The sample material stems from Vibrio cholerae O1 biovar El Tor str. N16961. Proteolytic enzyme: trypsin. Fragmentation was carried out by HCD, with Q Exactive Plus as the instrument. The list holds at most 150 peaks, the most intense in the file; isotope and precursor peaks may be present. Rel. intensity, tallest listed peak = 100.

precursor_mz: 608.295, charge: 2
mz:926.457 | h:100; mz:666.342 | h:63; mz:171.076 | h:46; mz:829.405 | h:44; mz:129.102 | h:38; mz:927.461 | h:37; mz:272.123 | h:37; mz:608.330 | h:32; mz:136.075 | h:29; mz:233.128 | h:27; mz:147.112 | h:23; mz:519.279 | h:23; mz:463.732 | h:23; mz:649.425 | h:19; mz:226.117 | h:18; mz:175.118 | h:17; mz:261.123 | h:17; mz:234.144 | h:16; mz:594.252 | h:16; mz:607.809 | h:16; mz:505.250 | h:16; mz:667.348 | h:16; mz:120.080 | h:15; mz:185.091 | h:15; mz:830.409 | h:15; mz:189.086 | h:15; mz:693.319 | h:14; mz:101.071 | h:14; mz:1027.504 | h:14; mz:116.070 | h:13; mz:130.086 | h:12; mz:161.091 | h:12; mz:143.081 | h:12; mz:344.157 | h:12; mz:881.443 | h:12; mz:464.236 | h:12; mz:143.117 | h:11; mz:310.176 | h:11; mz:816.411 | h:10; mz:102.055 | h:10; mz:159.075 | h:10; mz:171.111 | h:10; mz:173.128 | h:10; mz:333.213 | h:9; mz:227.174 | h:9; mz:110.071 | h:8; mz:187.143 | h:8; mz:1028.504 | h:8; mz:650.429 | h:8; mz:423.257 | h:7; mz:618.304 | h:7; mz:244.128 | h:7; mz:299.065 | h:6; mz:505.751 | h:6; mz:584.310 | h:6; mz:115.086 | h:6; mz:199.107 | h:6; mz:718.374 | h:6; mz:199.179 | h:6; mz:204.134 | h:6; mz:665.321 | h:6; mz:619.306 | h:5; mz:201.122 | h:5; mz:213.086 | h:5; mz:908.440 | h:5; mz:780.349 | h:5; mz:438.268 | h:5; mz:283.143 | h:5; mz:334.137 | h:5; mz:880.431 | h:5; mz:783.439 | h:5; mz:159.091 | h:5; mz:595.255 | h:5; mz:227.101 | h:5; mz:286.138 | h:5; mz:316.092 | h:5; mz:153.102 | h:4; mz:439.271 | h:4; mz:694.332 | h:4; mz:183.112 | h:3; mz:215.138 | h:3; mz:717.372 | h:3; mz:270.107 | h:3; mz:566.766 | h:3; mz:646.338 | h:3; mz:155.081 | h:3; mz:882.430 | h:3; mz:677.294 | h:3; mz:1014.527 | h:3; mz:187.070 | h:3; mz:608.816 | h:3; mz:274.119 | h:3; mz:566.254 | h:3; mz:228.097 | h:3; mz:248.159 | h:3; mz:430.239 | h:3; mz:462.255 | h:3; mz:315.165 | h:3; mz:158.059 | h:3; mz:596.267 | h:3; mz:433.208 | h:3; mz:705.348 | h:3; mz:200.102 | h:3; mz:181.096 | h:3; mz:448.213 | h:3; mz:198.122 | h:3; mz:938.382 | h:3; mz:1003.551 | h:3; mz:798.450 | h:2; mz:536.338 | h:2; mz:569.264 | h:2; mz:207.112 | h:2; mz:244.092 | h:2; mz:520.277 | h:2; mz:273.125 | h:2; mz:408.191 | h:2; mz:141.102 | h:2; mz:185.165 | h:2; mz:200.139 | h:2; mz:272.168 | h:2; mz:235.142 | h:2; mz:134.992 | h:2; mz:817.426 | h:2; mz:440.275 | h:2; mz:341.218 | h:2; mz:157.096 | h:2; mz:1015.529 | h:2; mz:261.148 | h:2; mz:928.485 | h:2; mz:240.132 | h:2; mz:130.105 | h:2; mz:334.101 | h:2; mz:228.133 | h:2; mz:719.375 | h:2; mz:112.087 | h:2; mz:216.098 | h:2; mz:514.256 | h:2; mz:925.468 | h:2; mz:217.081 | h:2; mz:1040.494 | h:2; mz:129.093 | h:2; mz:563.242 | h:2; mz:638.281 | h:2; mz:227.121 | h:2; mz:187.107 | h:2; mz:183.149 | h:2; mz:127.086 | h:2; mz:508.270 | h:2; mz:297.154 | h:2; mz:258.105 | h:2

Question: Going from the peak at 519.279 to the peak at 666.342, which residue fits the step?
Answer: Here the gap is 147.063, a match for phenylalanine (F) with its residue mass of 147.068.

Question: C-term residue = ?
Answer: It is lysine (K).

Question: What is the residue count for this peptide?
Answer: Residue count: 11.

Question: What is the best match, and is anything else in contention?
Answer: STTPYFGEVSK
Confidence: near certain, 99%

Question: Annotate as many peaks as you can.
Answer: 102.055 is Imm-E; 120.080 is Imm-F; 129.102 is y1-H2O; 130.086 is y1-NH3; 130.105 is y1-H2O isotope; 136.075 is Imm-Y; 147.112 is y1; 159.075 is internal GE-CO; 161.091 is a2; 171.076 is b2-H2O; 171.111 is internal TP-CO; 181.096 is internal TP-H2O; 187.070 is internal GE; 187.107 is internal VS; 189.086 is b2; 199.107 is internal TP; 233.128 is internal PY-CO; 234.144 is y2; 261.123 is internal PY; 272.123 is b3-H2O; 273.125 is b3-H2O isotope; 286.138 is internal GEV; 333.213 is y3; 334.137 is internal FGE; 408.191 is internal PYF; 433.208 is internal FGEV; 462.255 is y4; 463.732 is y8++; 464.236 is y8++ isotope; 505.250 is y9-H2O++; 505.751 is y9-H2O++ isotope; 514.256 is y9++; 519.279 is y5; 594.252 is internal PYFGE; 595.255 is internal PYFGE isotope; 666.342 is y6; 667.348 is y6 isotope; 693.319 is internal PYFGEV; 829.405 is y7; 830.409 is y7 isotope; 908.440 is y8-H2O; 926.457 is y8; 927.461 is y8 isotope; 1027.504 is y9; 1028.504 is y9 isotope

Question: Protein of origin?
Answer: Peptide chain release factor 3 (prfC, Q9KU64), residues 4 to 14.

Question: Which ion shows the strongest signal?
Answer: For m/z 926.457, the assignment is y8: the last 8 residues (PYFGEVSK), charge 1+.

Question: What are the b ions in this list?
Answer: b2.

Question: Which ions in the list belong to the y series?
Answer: y1, y2, y3, y4, y5, y6, y7, y8 and y9.